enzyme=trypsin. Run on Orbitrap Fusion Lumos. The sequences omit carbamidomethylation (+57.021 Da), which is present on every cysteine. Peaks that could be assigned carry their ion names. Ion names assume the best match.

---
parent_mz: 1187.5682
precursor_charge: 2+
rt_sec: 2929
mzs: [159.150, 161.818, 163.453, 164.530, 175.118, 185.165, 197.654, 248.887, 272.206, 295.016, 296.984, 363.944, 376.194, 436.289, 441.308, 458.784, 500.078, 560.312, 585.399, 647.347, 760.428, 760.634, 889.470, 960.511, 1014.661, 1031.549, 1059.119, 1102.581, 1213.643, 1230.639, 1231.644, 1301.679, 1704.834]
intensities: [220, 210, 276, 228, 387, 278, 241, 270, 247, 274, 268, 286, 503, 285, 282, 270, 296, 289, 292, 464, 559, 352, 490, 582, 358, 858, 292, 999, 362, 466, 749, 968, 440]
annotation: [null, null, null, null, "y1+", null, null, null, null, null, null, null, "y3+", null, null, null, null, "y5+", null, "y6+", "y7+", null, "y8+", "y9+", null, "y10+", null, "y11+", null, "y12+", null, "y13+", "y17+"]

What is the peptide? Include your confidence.
LTYYEGTNMAQAAAELSALSNR [confident]

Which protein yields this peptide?
Acriflavin resistance protein (Fjoh_4285, A5FBY4), residues 93 to 114.